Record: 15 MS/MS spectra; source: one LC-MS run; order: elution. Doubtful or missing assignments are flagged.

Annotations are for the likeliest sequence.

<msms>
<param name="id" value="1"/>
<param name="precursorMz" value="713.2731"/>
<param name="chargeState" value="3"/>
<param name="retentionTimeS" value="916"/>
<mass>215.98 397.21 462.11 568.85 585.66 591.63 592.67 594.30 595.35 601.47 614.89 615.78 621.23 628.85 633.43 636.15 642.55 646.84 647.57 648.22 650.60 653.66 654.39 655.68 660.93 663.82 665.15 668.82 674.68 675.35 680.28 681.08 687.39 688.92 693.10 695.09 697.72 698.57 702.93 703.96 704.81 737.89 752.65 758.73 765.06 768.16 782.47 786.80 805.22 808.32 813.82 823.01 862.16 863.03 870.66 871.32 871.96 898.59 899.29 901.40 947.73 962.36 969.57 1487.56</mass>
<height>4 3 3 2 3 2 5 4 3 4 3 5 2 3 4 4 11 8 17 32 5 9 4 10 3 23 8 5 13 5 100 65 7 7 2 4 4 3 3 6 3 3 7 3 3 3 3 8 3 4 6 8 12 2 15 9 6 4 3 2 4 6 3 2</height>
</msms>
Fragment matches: no ion series assigned
Top candidate: unidentified

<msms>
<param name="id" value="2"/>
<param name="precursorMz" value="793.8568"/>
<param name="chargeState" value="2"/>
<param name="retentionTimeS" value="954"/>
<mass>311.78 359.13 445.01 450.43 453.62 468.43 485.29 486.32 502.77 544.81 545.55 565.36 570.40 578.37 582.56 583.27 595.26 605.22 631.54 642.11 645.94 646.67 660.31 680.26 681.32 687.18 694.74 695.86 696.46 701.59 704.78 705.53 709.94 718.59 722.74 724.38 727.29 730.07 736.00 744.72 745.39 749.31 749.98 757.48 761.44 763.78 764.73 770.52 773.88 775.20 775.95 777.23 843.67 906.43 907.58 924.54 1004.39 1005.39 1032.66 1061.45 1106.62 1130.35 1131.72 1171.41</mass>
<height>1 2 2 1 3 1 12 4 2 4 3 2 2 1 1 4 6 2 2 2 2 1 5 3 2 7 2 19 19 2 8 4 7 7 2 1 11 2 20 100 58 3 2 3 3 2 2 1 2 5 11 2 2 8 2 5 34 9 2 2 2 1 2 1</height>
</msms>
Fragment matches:
m/z 359.13: y3
m/z 1004.39: y8
m/z 583.27: b5
m/z 680.26: b6
m/z 777.23: b7
m/z 1061.45: b9
m/z 906.43: y8-H3PO4
m/z 485.29: b5-H3PO4
m/z 749.31: a7
m/z 744.72: prec-H3PO4(2+)
m/z 486.32: b5-H3PO4 13C
m/z 681.32: b6 13C
m/z 907.58: y8-H3PO4 13C
m/z 1005.39: y8 13C
Top candidate: VKS(+79.97)STPPRQS(+79.97)PSR (confidence 40%); alternatively VKSST(+79.97)PPRQS(+79.97)PSR (confidence 35%); alternatively VKSS(+79.97)TPPRQS(+79.97)PSR (confidence 15%)
The site of the modification is ambiguous.

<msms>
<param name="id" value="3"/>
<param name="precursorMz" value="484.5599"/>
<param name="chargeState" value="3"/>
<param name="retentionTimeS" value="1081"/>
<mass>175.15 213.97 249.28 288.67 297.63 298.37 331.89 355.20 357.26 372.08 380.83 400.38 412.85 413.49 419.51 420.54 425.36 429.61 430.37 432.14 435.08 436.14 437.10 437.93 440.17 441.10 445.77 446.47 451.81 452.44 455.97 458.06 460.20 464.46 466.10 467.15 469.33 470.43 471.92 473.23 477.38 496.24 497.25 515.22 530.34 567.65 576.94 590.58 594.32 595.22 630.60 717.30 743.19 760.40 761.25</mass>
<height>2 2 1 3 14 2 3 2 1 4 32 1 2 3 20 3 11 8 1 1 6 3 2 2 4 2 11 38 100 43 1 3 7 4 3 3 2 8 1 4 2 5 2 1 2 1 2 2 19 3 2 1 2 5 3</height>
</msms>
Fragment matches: no ion series assigned
Top candidate: no confident match

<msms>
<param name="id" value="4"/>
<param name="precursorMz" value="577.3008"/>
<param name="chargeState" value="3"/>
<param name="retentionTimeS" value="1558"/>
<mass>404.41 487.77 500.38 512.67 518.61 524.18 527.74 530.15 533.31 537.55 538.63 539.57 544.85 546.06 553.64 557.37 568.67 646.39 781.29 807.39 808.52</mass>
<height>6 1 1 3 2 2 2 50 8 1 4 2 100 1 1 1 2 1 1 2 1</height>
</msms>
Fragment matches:
m/z 404.41: y8(2+)
m/z 544.85: prec-H3PO4(3+)
Top candidate: TS(+79.97)PSKPSSAPALKPGPK (confidence 40%); alternatively TSPS(+79.97)KPSSAPALKPGPK (confidence 5%); alternatively T(+79.97)SPSKPSSAPALKPGPK (confidence 5%)
The site of the modification is ambiguous.

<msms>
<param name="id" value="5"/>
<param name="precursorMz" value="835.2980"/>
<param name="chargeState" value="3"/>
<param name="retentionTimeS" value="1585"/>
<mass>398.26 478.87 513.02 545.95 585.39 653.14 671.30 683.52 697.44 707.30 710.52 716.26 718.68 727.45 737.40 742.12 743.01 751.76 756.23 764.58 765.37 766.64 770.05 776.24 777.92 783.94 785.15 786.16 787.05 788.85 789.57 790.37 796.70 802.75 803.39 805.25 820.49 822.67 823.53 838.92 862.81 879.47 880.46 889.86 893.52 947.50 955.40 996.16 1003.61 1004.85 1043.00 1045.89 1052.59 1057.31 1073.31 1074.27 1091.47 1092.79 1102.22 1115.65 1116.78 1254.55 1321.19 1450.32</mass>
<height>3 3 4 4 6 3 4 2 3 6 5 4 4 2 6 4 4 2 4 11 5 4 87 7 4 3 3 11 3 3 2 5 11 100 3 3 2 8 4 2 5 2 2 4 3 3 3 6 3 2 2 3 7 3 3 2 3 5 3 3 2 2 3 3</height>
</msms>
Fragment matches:
m/z 585.39: y9(2+)
m/z 707.30: y11(2+)
m/z 764.58: y12(2+)
m/z 398.26: b3
m/z 1091.47: b8
m/z 1450.32: b11
m/z 790.37: b12(2+)
m/z 947.50: y15-H3PO4(2+)
m/z 1073.31: b8-H2O
m/z 1052.59: b17-H3PO4(2+)
m/z 802.75: prec-H3PO4(3+)
Top candidate: RQIDS(+79.97)S(+79.97)EDEDDEDYDNDKR (confidence 99%)

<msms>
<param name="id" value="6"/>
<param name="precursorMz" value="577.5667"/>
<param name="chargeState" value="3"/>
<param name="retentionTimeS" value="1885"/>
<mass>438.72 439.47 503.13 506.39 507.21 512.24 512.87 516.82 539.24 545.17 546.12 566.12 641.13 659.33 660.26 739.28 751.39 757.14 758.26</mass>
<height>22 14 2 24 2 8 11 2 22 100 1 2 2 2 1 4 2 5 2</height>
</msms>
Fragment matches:
m/z 438.72: y7(2+)
m/z 739.28: y12-H3PO4(2+)
m/z 757.14: b6-H3PO4
m/z 545.17: prec-H3PO4(3+)
m/z 758.26: b6-H3PO4 13C
Top candidate: RNYS(+79.97)SS(+79.97)PPC(+57.02)HLPR (confidence 40%); alternatively RNYS(+79.97)S(+79.97)SPPC(+57.02)HLPR (confidence 10%); alternatively RNYSS(+79.97)S(+79.97)PPC(+57.02)HLPR (confidence 5%)
The site of the modification is ambiguous.

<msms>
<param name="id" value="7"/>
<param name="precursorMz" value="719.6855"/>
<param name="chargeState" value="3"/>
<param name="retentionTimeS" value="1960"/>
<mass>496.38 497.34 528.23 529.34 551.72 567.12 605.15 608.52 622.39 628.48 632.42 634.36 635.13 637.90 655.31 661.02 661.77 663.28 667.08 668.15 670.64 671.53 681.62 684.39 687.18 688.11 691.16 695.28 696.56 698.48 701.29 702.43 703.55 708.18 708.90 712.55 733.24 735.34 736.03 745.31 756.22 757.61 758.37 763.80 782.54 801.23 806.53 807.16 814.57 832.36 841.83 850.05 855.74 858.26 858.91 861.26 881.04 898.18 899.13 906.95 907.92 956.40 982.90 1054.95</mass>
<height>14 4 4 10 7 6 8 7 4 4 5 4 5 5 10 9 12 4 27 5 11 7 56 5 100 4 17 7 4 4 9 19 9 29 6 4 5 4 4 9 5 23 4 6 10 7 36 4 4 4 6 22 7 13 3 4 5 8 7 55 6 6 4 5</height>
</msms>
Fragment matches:
m/z 496.38: y4
m/z 663.28: y5
m/z 701.29: y12(2+)
m/z 806.53: y14(2+)
m/z 850.05: y15(2+)
m/z 906.95: y16(2+)
m/z 667.08: y18(3+)
m/z 691.16: b14(2+)
m/z 858.26: y16-H3PO4(2+)
m/z 529.34: b6-NH3
m/z 782.54: b16-H3PO4(2+)
m/z 757.61: y14-H3PO4(2+) or y13(2+)
m/z 687.18: prec-H3PO4(3+)
m/z 497.34: y4 13C
Top candidate: ASSVNSPLGNKPQTLS(+79.97)PSHR (confidence 95%)

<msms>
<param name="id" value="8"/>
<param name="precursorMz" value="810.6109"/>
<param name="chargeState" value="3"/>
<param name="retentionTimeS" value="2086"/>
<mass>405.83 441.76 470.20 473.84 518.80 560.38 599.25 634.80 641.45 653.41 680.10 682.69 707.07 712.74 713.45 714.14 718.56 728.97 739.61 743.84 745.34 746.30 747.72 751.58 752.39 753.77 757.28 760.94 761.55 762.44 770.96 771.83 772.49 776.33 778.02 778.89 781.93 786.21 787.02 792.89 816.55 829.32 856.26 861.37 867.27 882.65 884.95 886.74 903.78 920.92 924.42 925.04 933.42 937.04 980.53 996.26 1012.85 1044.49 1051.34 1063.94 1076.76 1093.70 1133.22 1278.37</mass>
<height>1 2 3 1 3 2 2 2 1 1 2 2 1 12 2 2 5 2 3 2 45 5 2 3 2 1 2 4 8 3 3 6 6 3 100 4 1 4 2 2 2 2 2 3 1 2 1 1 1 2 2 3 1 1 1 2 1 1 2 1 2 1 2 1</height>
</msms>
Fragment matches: no ion series assigned
Top candidate: no reliable match

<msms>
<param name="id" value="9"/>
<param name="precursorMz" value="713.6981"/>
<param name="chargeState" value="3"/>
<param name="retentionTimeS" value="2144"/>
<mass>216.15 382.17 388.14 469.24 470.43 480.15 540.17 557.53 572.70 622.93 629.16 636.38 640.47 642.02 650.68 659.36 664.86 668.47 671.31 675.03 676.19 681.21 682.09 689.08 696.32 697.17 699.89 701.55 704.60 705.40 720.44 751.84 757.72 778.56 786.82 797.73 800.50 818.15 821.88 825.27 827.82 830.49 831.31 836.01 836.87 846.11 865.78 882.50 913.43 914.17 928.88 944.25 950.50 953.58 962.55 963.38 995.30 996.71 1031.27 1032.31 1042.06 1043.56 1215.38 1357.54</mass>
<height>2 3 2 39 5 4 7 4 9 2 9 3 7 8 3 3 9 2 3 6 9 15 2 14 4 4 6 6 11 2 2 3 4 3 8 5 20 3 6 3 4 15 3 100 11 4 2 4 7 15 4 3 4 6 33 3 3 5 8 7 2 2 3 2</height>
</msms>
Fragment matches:
m/z 469.24: y4
m/z 540.17: y5
m/z 882.50: y9
m/z 830.49: y16(2+)
m/z 914.17: y17(2+)
m/z 962.55: y18(2+)
m/z 216.15: b2
m/z 480.15: b4
m/z 572.70: b10(2+)
m/z 629.16: b11(2+)
m/z 800.50: b15(2+)
m/z 836.01: b16(2+)
m/z 382.17: b4-H3PO4
m/z 704.60: b7-H3PO4
m/z 786.82: b16-H3PO4(2+)
m/z 681.21: prec-H3PO4(3+)
m/z 470.43: y4 13C
Top candidate: SKPS(+79.97)PPKDQVLGDGIAPPQK (confidence 99%)

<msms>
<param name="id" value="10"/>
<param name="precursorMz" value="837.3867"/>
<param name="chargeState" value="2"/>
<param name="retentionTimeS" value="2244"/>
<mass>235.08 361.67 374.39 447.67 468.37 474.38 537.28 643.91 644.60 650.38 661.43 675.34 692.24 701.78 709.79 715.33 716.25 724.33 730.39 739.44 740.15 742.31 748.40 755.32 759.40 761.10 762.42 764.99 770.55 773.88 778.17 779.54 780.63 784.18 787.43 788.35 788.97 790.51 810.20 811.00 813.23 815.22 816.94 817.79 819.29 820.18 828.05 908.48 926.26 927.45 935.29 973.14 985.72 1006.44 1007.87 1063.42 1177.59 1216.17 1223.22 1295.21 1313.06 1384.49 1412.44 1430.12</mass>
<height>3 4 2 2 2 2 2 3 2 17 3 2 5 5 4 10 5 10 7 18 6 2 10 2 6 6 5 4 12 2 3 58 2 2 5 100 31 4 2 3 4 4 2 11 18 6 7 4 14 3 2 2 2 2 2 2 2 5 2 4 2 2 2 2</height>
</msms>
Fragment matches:
m/z 474.38: y4
m/z 759.40: y7
m/z 926.26: y8
m/z 748.40: b6
m/z 742.31: y7-NH3
m/z 908.48: y8-H2O
m/z 1412.44: y12-H2O
m/z 537.28: b5-H3PO4
m/z 650.38: b6-H3PO4
m/z 730.39: b6-H2O
m/z 715.33: b13-H3PO4(2+)
m/z 788.35: prec-H3PO4(2+)
m/z 927.45: y8 13C
Top candidate: SRHSS(+79.97)IS(+79.97)PSTLTLK (confidence 35%); alternatively SRHS(+79.97)SIS(+79.97)PSTLTLK (confidence 35%); alternatively S(+79.97)RHSSIS(+79.97)PSTLTLK (confidence 10%)
The site of the modification is ambiguous.

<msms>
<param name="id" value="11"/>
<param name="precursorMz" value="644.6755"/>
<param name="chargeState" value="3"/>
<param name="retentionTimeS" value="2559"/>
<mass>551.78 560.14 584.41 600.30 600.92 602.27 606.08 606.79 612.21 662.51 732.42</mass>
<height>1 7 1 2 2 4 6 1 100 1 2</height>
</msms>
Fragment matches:
m/z 560.14: y14(3+)
m/z 612.21: prec-H3PO4(3+)
Top candidate: SS(+79.97)PQERPPLKPFVLTR (confidence 70%); alternatively S(+79.97)SPQERPPLKPFVLTR (confidence 20%)
The site of the modification is ambiguous.

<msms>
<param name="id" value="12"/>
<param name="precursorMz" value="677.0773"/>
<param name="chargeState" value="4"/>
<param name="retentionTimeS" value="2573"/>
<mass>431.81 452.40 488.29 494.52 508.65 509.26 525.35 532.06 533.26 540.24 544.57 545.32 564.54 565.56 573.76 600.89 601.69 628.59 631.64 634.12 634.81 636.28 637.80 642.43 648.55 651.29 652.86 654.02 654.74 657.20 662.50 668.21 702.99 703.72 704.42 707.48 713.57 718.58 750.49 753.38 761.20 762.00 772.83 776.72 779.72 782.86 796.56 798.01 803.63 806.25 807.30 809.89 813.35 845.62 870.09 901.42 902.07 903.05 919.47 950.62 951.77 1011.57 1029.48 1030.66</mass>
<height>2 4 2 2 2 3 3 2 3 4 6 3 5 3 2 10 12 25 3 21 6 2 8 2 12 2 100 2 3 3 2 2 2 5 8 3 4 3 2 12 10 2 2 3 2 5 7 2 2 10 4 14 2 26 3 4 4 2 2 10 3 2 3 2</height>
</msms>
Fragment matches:
m/z 753.38: y12(2+)
m/z 809.89: y13(2+)
m/z 845.62: y14(2+)
m/z 950.62: y16(2+)
m/z 634.12: y16(3+)
m/z 600.89: b12(2+)
m/z 761.20: y13-H3PO4(2+)
m/z 796.56: y14-H3PO4(2+)
m/z 601.69: y15(3+) or y16-H3PO4(3+)
m/z 806.25: y6-NH3 or b8
m/z 652.86: prec-H3PO4(4+)
Top candidate: VAAGHELQPLAIVDQRPSSRAS(+79.97)S(+79.97)R (confidence 20%); alternatively VAAGHELQPLAIVDQRPSS(+79.97)RASS(+79.97)R (confidence 15%); alternatively VAAGHELQPLAIVDQRPS(+79.97)SRASS(+79.97)R (confidence 15%); alternatively VAAGHELQPLAIVDQRPSS(+79.97)RAS(+79.97)SR (confidence 15%)
The site of the modification is ambiguous.

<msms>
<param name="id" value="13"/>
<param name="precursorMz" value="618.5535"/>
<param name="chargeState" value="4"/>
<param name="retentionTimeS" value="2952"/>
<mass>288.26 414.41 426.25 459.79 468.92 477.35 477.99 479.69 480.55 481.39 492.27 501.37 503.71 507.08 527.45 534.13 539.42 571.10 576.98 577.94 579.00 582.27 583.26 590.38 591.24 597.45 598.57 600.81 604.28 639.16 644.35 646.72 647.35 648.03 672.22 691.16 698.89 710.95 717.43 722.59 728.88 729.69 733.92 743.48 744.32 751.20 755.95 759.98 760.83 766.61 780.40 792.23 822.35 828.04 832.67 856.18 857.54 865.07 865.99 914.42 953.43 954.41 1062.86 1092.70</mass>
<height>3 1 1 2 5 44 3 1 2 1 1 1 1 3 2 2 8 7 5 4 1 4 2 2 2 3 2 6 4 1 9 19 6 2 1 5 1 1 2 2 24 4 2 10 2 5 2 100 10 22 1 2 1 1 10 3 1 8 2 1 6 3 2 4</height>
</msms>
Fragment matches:
m/z 288.26: y2
m/z 644.35: y5
m/z 743.48: y6
m/z 953.43: y8
m/z 477.35: y8(2+)
m/z 590.38: y10(2+)
m/z 582.27: b10(2+)
m/z 759.98: b13(2+)
m/z 865.07: b15(2+)
m/z 1092.70: b19(2+)
m/z 728.88: b19(3+)
m/z 766.61: b20(3+)
m/z 646.72: b11(2+) or b12-H3PO4(2+)
m/z 744.32: y6 13C
m/z 954.41: y8 13C
Top candidate: SRS(+79.97)PPDRDATEPEPLVDQLIR (confidence 65%); alternatively S(+79.97)RSPPDRDATEPEPLVDQLIR (confidence 20%); alternatively SRSPPDRDAT(+79.97)EPEPLVDQLIR (confidence 10%)
The site of the modification is ambiguous.

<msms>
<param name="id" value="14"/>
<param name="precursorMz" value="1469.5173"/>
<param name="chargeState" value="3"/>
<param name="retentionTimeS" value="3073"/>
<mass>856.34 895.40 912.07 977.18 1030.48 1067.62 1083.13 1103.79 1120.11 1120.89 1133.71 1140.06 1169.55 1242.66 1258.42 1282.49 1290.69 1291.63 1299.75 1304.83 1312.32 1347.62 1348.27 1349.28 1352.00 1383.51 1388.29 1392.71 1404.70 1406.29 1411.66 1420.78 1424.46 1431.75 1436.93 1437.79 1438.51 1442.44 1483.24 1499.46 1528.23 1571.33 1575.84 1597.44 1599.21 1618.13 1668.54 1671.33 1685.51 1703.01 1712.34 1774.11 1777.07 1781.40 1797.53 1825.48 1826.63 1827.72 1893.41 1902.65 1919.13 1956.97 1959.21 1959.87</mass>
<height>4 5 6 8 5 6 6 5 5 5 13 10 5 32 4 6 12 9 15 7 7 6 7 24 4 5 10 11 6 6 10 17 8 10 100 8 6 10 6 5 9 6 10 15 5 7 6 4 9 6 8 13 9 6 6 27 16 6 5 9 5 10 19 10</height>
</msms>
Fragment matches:
m/z 1258.42: y10
m/z 1668.54: y13
m/z 1348.27: y23(2+)
m/z 1956.97: y34(2+)
m/z 1383.51: b12
m/z 1597.44: b14
m/z 1825.48: b16
m/z 1133.71: b20(2+)
m/z 1685.51: y14-H3PO4
m/z 1282.49: y22-H2O(2+)
m/z 1528.23: y27-H3PO4(2+)
m/z 1404.70: b26-H3PO4(2+)
m/z 1919.13: b34-H3PO4(2+)
m/z 1242.66: y22-H3PO4(2+) or y21(2+)
m/z 1420.78: y37(3+) or b37(3+)
m/z 1436.93: prec-H3PO4(3+)
m/z 1826.63: b16 13C
Top candidate: FSEMMDHM(+15.99)GGDEDVDLPEVDGADDDS(+79.97)QDS(+79.97)DDEKMPDLE (confidence 35%); alternatively FSEMM(+15.99)DHMGGDEDVDLPEVDGADDDS(+79.97)QDS(+79.97)DDEKMPDLE (confidence 30%); alternatively FSEM(+15.99)MDHMGGDEDVDLPEVDGADDDS(+79.97)QDS(+79.97)DDEKMPDLE (confidence 25%)
The site of the modification is ambiguous.

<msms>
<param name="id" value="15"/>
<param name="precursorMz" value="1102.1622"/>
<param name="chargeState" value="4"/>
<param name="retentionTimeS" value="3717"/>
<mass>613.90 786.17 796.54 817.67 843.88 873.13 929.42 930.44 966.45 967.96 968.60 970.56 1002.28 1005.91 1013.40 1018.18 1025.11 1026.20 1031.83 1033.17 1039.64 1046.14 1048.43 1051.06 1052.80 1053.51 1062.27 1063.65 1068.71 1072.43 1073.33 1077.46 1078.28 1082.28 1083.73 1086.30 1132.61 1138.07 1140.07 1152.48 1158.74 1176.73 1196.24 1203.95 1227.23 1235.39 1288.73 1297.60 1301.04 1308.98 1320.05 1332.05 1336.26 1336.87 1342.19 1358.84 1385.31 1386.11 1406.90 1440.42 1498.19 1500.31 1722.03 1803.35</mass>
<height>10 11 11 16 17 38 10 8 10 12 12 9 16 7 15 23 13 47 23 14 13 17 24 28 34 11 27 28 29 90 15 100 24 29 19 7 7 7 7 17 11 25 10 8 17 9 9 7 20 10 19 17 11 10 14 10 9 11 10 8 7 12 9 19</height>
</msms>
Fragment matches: no ion series assigned
Top candidate: unidentified

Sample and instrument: Source species: Mus musculus. Recorded for this sample: run type: fraction series; material: testis; extract: phosphopeptides, SCX-IMAC enrichment; fraction: 12. Protease for the digest: trypsin. Acquisition details: instrument LTQ Orbitrap, fragmentation CID. MS2 resolution: low (0.5 m/z tolerance).